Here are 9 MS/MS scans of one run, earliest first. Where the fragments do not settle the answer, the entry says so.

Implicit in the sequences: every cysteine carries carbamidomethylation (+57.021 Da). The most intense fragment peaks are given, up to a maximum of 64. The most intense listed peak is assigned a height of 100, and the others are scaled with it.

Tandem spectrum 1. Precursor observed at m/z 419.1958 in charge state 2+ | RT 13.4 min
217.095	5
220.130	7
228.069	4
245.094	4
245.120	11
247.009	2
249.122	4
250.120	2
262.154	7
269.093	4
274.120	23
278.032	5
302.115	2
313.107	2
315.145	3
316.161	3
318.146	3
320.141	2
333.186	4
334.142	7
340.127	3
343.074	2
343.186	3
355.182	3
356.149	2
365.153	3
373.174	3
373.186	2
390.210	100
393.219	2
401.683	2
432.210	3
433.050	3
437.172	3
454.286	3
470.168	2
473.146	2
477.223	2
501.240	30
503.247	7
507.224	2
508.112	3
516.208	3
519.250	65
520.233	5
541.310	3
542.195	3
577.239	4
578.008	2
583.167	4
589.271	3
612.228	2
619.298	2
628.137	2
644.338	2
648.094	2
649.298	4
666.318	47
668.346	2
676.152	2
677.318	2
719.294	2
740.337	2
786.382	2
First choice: GNFEGASR
How sure: confident
Calculated monoisotopic mass: 836.3777 Da
Stretches of unproven order: G1-N2, S7-R8
Peak identities:
217.095	5	?
220.130	7	?
228.069	4	?
245.094	4	?
245.120	11	y2-NH3
247.009	2	?
249.122	4	?
250.120	2	?
262.154	7	y2
269.093	4	?
274.120	23	?
278.032	5	?
302.115	2	b3-NH3
313.107	2	?
315.145	3	?
316.161	3	y3-NH3
318.146	3	?
320.141	2	?
333.186	4	y3
334.142	7	?
340.127	3	?
343.074	2	?
343.186	3	?
355.182	3	?
356.149	2	?
365.153	3	?
373.174	3	?
373.186	2	y4-NH3
390.210	100	y4
393.219	2	?
401.683	2	?
432.210	3	?
433.050	3	?
437.172	3	?
454.286	3	?
470.168	2	?
473.146	2	?
477.223	2	?
501.240	30	y5-H2O
503.247	7	?
507.224	2	?
508.112	3	?
516.208	3	?
519.250	65	y5
520.233	5	?
541.310	3	?
542.195	3	?
577.239	4	?
578.008	2	?
583.167	4	?
589.271	3	?
612.228	2	?
619.298	2	?
628.137	2	?
644.338	2	?
648.094	2	?
649.298	4	y6-NH3
666.318	47	y6
668.346	2	?
676.152	2	?
677.318	2	?
719.294	2	?
740.337	2	?
786.382	2	?

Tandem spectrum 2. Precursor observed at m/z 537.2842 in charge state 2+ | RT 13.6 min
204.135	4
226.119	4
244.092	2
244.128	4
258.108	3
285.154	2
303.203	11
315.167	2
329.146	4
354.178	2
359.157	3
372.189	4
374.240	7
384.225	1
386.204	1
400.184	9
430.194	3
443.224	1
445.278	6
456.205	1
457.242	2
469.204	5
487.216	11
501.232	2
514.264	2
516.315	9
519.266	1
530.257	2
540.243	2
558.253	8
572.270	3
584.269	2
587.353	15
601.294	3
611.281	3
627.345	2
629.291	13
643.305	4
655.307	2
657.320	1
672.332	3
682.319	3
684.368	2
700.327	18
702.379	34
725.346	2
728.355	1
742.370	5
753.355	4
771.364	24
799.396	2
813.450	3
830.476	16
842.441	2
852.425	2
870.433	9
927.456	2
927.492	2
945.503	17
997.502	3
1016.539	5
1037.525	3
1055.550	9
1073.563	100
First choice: GADKDAAAAVGK
How sure: confident
Calculated monoisotopic mass: 1072.5513 Da
Stretches of unproven order: none
Peak identities:
204.135	4	y2
226.119	4	?
244.092	2	b3
244.128	4	internal DK
258.108	3	internal DAA
285.154	2	internal AAAA
303.203	11	y3
315.167	2	internal ADK
329.146	4	internal DAAA
354.178	2	b4-H2O
359.157	3	internal DKD
372.189	4	b4
374.240	7	y4
384.225	1	?
386.204	1	internal KDAA
400.184	9	?
430.194	3	internal ADKD
443.224	1	?
445.278	6	y5
456.205	1	?
457.242	2	?
469.204	5	b5-H2O
487.216	11	b5
501.232	2	?
514.264	2	?
516.315	9	y6
519.266	1	?
530.257	2	a6
540.243	2	b6-H2O
558.253	8	b6
572.270	3	?
584.269	2	?
587.353	15	y7
601.294	3	a7
611.281	3	b7-H2O
627.345	2	?
629.291	13	b7
643.305	4	?
655.307	2	?
657.320	1	?
672.332	3	a8
682.319	3	b8-H2O
684.368	2	y8-H2O
700.327	18	b8
702.379	34	y8
725.346	2	?
728.355	1	?
742.370	5	?
753.355	4	b9-H2O
771.364	24	b9
799.396	2	?
813.450	3	y9-NH3
830.476	16	y9
842.441	2	a10
852.425	2	b10-H2O
870.433	9	b10
927.456	2	b11
927.492	2	y10-H2O
945.503	17	y10
997.502	3	?
1016.539	5	y11
1037.525	3	?
1055.550	9	?
1073.563	100	precursor

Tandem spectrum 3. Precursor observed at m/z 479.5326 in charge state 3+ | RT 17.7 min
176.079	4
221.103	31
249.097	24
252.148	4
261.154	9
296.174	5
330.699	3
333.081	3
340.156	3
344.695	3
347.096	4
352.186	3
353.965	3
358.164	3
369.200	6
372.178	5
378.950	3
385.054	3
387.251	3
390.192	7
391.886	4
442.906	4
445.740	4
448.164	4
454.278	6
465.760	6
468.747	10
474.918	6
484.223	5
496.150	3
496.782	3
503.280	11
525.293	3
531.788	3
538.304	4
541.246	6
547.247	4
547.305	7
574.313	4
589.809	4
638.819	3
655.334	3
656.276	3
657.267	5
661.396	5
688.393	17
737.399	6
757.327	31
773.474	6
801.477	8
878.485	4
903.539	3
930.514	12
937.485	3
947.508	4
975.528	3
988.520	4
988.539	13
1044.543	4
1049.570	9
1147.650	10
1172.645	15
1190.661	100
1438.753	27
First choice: ADGCYITDGDGHR
How sure: fairly confident
Calculated monoisotopic mass: 1435.5786 Da
Stretches of unproven order: A1-I6, G11-R13
Peak identities:
176.079	4	?
221.103	31	?
249.097	24	?
252.148	4	?
261.154	9	?
296.174	5	?
330.699	3	?
333.081	3	?
340.156	3	?
344.695	3	?
347.096	4	?
352.186	3	?
353.965	3	?
358.164	3	?
369.200	6	y3
372.178	5	?
378.950	3	?
385.054	3	?
387.251	3	?
390.192	7	?
391.886	4	?
442.906	4	?
445.740	4	?
448.164	4	?
454.278	6	?
465.760	6	?
468.747	10	?
474.918	6	?
484.223	5	y4
496.150	3	?
496.782	3	?
503.280	11	?
525.293	3	?
531.788	3	?
538.304	4	?
541.246	6	y5
547.247	4	?
547.305	7	?
574.313	4	?
589.809	4	?
638.819	3	?
655.334	3	?
656.276	3	y6
657.267	5	?
661.396	5	?
688.393	17	?
737.399	6	?
757.327	31	y7
773.474	6	?
801.477	8	?
878.485	4	?
903.539	3	?
930.514	12	?
937.485	3	?
947.508	4	?
975.528	3	?
988.520	4	?
988.539	13	?
1044.543	4	?
1049.570	9	?
1147.650	10	?
1172.645	15	?
1190.661	100	?
1438.753	27	?

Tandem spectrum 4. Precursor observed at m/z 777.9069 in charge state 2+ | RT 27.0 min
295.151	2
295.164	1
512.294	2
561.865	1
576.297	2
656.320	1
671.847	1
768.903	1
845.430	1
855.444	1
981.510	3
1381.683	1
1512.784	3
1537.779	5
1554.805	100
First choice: PSFSRPLEESLHR
How sure: tentative
Peak identities:
295.151	2	y2-NH3
295.164	1	?
512.294	2	y4
561.865	1	?
576.297	2	?
656.320	1	?
671.847	1	?
768.903	1	precursor-H2O 2+
845.430	1	?
855.444	1	?
981.510	3	?
1381.683	1	?
1512.784	3	?
1537.779	5	?
1554.805	100	precursor

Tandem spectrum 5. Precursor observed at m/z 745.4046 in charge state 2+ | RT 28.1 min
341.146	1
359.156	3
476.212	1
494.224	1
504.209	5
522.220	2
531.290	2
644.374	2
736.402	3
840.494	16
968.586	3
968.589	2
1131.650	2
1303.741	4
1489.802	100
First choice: GEATYKPVLGEVAR
How sure: fairly confident
Calculated monoisotopic mass: 1488.7936 Da
Stretches of unproven order: G1-E2, A3-T4, P7-V8, G10-R14
Peak identities:
341.146	1	b4-H2O
359.156	3	b4
476.212	1	?
494.224	1	a5
504.209	5	b5-H2O
522.220	2	b5
531.290	2	y5
644.374	2	y6
736.402	3	precursor-H2O 2+
840.494	16	y8
968.586	3	?
968.589	2	y9
1131.650	2	y10
1303.741	4	y12
1489.802	100	precursor

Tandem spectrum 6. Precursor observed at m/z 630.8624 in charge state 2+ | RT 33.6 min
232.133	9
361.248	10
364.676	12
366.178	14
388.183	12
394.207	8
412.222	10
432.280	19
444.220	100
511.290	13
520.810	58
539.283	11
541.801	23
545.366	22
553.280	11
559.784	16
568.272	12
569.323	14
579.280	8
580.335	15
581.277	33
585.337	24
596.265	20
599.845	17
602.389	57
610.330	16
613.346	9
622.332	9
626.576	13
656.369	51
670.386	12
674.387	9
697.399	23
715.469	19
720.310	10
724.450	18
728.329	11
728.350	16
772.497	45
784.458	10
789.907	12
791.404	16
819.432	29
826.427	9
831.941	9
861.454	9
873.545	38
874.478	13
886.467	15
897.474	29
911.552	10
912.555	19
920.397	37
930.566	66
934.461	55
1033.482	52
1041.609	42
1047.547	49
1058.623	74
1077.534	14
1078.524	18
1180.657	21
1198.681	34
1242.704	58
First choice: TTQGTGLGLALTK
How sure: confident
Calculated monoisotopic mass: 1259.7085 Da
Stretches of unproven order: L11-K13
Peak identities:
232.133	9	?
361.248	10	y3
364.676	12	?
366.178	14	?
388.183	12	b4
394.207	8	?
412.222	10	?
432.280	19	y4
444.220	100	?
511.290	13	?
520.810	58	y11-H2O 2+
539.283	11	?
541.801	23	?
545.366	22	y5
553.280	11	?
559.784	16	?
568.272	12	?
569.323	14	?
579.280	8	?
580.335	15	y12 2+
581.277	33	?
585.337	24	?
596.265	20	?
599.845	17	?
602.389	57	y6
610.330	16	?
613.346	9	?
622.332	9	?
626.576	13	?
656.369	51	?
670.386	12	?
674.387	9	?
697.399	23	?
715.469	19	y7
720.310	10	?
724.450	18	?
728.329	11	?
728.350	16	?
772.497	45	y8
784.458	10	?
789.907	12	?
791.404	16	?
819.432	29	?
826.427	9	?
831.941	9	?
861.454	9	?
873.545	38	y9
874.478	13	?
886.467	15	?
897.474	29	?
911.552	10	?
912.555	19	y10-H2O
920.397	37	?
930.566	66	y10
934.461	55	?
1033.482	52	?
1041.609	42	y11-NH3
1047.547	49	?
1058.623	74	y11
1077.534	14	?
1078.524	18	?
1180.657	21	?
1198.681	34	?
1242.704	58	?
Likely co-fragmented peptide: TELDHPQHRPNVGVVLFHPDGR, charge 4, m/z 630.83; its peaks: y4 444.220, y5 581.277, b5 596.265, y6 728.350

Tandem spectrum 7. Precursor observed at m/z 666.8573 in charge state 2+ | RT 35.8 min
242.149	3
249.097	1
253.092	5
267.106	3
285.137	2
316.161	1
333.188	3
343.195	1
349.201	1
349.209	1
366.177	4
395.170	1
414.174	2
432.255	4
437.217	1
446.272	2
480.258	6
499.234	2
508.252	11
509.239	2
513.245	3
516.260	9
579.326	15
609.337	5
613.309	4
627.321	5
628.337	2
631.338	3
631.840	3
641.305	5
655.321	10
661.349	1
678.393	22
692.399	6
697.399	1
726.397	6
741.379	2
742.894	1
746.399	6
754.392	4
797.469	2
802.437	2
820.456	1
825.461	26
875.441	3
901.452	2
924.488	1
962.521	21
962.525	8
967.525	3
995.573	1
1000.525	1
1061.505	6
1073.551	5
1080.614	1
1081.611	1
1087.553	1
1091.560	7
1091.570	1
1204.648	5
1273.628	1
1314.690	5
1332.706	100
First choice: AGIEHFVFVTGR
How sure: confident
Calculated monoisotopic mass: 1331.6986 Da
Stretches of unproven order: T10-R12
Peak identities:
242.149	3	b3
249.097	1	?
253.092	5	?
267.106	3	?
285.137	2	?
316.161	1	y3-NH3
333.188	3	y3
343.195	1	?
349.201	1	?
349.209	1	?
366.177	4	?
395.170	1	?
414.174	2	internal EHF
432.255	4	y4
437.217	1	internal GIEH
446.272	2	?
480.258	6	a5
499.234	2	?
508.252	11	b5
509.239	2	?
513.245	3	internal EHFV
516.260	9	?
579.326	15	y5
609.337	5	?
613.309	4	?
627.321	5	a6
628.337	2	?
631.338	3	y11 2+
631.840	3	y11 2+ 13C
641.305	5	?
655.321	10	b6
661.349	1	?
678.393	22	y6
692.399	6	?
697.399	1	?
726.397	6	a7
741.379	2	?
742.894	1	?
746.399	6	?
754.392	4	b7
797.469	2	?
802.437	2	?
820.456	1	?
825.461	26	y7
875.441	3	?
901.452	2	b8
924.488	1	?
962.521	21	y8
962.525	8	?
967.525	3	?
995.573	1	?
1000.525	1	b9
1061.505	6	?
1073.551	5	y9-H2O
1080.614	1	?
1081.611	1	?
1087.553	1	?
1091.560	7	y9
1091.570	1	?
1204.648	5	y10
1273.628	1	?
1314.690	5	?
1332.706	100	precursor

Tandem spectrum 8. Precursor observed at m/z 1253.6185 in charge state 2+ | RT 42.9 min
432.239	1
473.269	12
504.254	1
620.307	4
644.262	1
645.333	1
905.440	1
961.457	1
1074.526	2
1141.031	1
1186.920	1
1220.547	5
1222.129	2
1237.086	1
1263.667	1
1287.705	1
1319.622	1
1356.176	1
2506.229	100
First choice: ILGM[Oxidation]VDGCVLLVDAEEGVM[Oxidation]PQTK
How sure: fairly confident
Calculated monoisotopic mass: 2505.2165 Da
Stretches of unproven order: I1-D6, G7-V9, D13-E15, E16-V18, P20-K23
Peak identities:
432.239	1	?
473.269	12	y4
504.254	1	?
620.307	4	y5
644.262	1	?
645.333	1	b6
905.440	1	y8
961.457	1	b9
1074.526	2	b10
1141.031	1	?
1186.920	1	?
1220.547	5	y11
1222.129	2	?
1237.086	1	?
1263.667	1	?
1287.705	1	?
1319.622	1	y12
1356.176	1	?
2506.229	100	precursor

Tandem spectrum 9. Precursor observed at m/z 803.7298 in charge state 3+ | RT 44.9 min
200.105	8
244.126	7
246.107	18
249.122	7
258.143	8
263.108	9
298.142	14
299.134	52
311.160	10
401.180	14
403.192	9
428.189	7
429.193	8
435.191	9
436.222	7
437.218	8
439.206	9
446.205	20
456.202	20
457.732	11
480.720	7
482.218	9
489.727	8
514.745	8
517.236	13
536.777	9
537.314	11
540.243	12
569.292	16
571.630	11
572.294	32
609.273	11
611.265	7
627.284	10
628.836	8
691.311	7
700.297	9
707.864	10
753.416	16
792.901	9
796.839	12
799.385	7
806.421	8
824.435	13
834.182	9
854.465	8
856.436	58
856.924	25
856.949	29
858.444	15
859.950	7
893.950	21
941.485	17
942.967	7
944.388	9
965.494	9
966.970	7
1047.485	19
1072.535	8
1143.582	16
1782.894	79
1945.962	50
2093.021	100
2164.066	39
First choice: TGSAFYAPAESAIAM[Oxidation]ATSYLKDK
How sure: confident
Calculated monoisotopic mass: 2408.1570 Da
Stretches of unproven order: T1-S3, P8-E10, S11-A12, M15-A16, S18-K23
Peak identities:
200.105	8	?
244.126	7	y2-H2O
246.107	18	b3
249.122	7	?
258.143	8	?
263.108	9	?
298.142	14	internal PAE
299.134	52	b4-H2O
311.160	10	?
401.180	14	?
403.192	9	?
428.189	7	?
429.193	8	?
435.191	9	?
436.222	7	?
437.218	8	?
439.206	9	?
446.205	20	b5-H2O
456.202	20	?
457.732	11	?
480.720	7	?
482.218	9	?
489.727	8	?
514.745	8	?
517.236	13	?
536.777	9	y9 2+
537.314	11	?
540.243	12	?
569.292	16	internal PAESAI
571.630	11	?
572.294	32	y10 2+
609.273	11	b6-H2O
611.265	7	?
627.284	10	b6
628.836	8	y11 2+
691.311	7	?
700.297	9	?
707.864	10	y13 2+
753.416	16	y6
792.901	9	?
796.839	12	?
799.385	7	y15-NH3 2+
806.421	8	?
824.435	13	y16-CH4SO 2+
834.182	9	?
854.465	8	y7
856.436	58	y16 2+
856.924	25	?
856.949	29	?
858.444	15	?
859.950	7	?
893.950	21	?
941.485	17	?
942.967	7	?
944.388	9	?
965.494	9	?
966.970	7	?
1047.485	19	?
1072.535	8	y9
1143.582	16	y10
1782.894	79	y17
1945.962	50	y18
2093.021	100	y19
2164.066	39	y20

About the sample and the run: The biological material was derived from Caulobacter vibrioides NA1000. Washed cell pellets lysed by pressure disruption with 0.01% SDS; FASP with DTT/iodoacetamide and overnight trypsin digestion; nanoElute C18 25 cm nano-LC coupled to timsTOF Pro, DDA-PASEF, Mascot search. Sample details: strain: NA1000; material: whole cells. Protein cleavage by trypsin. Recorded on timsTOF Pro.